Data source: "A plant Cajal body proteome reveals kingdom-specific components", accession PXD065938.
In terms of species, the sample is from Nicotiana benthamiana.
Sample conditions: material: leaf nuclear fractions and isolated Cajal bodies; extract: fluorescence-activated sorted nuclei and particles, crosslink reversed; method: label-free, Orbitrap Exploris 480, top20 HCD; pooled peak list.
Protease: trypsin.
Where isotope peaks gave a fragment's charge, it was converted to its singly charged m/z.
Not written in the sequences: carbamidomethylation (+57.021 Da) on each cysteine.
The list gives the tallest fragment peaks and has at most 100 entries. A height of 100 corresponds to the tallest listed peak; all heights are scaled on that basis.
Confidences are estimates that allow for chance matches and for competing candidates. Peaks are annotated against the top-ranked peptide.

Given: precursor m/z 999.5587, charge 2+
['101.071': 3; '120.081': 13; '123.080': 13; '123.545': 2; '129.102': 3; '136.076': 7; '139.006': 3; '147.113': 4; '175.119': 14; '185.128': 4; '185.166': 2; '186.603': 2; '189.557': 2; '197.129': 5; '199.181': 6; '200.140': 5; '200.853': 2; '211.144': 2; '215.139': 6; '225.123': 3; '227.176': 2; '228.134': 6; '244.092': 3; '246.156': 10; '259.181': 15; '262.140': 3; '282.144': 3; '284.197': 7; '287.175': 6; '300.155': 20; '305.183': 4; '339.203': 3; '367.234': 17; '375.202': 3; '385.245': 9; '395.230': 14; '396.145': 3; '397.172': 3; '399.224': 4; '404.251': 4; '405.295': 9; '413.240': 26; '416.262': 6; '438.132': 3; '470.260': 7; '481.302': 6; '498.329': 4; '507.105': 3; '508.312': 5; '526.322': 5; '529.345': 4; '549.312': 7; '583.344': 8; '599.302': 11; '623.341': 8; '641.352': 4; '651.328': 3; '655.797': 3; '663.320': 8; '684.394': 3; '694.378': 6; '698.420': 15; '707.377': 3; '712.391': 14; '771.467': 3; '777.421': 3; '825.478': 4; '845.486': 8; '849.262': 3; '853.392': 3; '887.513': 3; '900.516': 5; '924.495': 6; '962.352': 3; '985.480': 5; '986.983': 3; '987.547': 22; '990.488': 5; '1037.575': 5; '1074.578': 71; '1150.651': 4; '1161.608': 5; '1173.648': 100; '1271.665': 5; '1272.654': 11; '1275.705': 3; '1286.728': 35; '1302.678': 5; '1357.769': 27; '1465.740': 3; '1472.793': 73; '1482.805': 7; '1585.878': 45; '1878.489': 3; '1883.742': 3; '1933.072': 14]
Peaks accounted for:
m/z 175.119: y1+
m/z 185.128: AI internal
m/z 199.181: LI-CO internal
m/z 215.139: a2+
m/z 225.123: b2-H2O+
m/z 227.176: LI internal
m/z 246.156: y2+
m/z 282.144: b3-H2O+
m/z 284.197: LGL internal
m/z 300.155: b3+
m/z 385.245: a4+
m/z 395.230: b4-H2O+
m/z 399.224: GLID internal
m/z 413.240: b4+
m/z 416.262: y4+
m/z 498.329: a5+
m/z 508.312: b5-H2O+
m/z 526.322: b5+
m/z 529.345: y5+
m/z 623.341: b6-H2O+
m/z 641.352: b6+
m/z 684.394: a7+
m/z 694.378: b7-H2O+
m/z 712.391: b7+
m/z 771.467: y7+
m/z 825.478: b8+
m/z 900.516: y8+
m/z 987.547: y9+
m/z 1074.578: y10+
m/z 1173.648: y11+
m/z 1286.728: y12+
m/z 1357.769: y13+
m/z 1472.793: y14+
m/z 1585.878: y15+
Top candidate: ELGLIDAIVSSEELLAVAR (very high, 99%)
PTMs: none
Explained intensity: 63%
Cleavages seen: 14 of 18